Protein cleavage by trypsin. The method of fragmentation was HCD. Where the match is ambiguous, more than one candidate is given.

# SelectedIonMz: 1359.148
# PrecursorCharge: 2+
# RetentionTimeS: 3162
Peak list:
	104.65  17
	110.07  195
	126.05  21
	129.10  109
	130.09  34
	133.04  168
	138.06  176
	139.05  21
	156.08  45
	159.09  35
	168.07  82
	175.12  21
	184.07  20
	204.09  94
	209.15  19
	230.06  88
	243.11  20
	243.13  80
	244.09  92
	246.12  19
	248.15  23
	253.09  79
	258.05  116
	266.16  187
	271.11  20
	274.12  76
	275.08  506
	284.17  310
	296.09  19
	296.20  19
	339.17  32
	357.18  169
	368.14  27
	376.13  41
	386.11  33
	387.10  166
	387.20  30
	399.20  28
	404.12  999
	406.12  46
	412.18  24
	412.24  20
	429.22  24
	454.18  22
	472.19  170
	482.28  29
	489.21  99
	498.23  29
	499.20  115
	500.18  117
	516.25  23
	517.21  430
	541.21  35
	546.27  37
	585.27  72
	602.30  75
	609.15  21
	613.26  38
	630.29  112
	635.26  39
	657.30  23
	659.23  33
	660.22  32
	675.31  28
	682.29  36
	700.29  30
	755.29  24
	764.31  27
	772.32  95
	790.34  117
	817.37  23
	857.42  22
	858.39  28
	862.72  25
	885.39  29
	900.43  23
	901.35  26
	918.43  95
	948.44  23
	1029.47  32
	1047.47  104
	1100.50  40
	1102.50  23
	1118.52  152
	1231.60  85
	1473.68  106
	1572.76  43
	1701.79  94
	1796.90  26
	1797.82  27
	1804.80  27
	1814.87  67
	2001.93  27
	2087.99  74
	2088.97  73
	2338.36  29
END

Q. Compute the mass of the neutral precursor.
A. Taking the proton mass 1.00728 off the m/z and then multiplying by 2 gives 2716.281 Da.

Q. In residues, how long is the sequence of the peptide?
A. Peptide length = 22 residues.

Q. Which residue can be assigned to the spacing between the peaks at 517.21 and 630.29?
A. The separation is 113.08, consistent with leucine or isoleucine (L/I) at residue mass 113.08.

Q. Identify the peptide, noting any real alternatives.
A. C[Carbamidomethyl]NELLSWLEVNQLAEKDEFDHK
Assignment confidence: 0.99

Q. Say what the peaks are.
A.
284.17: y2
399.20: y3
546.27: y4
675.31: y5
790.34: y6
918.43: y7
1047.47: y8
1118.52: y9
1231.60: y10
1473.68: y12
1572.76: y13
1701.79: y14
2087.99: y17
275.08: b2
404.12: b3
517.21: b4
630.29: b5
129.10: y1-H2O
130.09: y1-NH3
266.16: y2-H2O
657.30: y5-H2O
772.32: y6-H2O
1029.47: y8-H2O
1100.50: y9-H2O
258.05: b2-NH3
386.11: b3-H2O
387.10: b3-NH3
499.20: b4-H2O
500.18: b4-NH3
613.26: b5-NH3
700.29: b6-NH3
885.39: b7-H2O
133.04: a1
376.13: a3
489.21: a4
602.30: a5
243.11: int NQ
243.13: int EL
244.09: int NE
246.12: int SW-CO
253.09: int DH
274.12: int SW
339.17: int NEL-H2O
357.18: int NEL
387.20: int LSW
516.25: int SWLE
110.07: imm H
159.09: imm W

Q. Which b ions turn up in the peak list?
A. b2, b3, b4 and b5.

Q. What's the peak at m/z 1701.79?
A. The peak at m/z 1701.79 is the ion y14, which here means the last 14 residues (EVNQLAEKDEFDHK), charge 1+.

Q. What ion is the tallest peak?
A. The ion b3 gives the peak at m/z 404.12; it corresponds to the first 3 residues (CNE), charge 1+.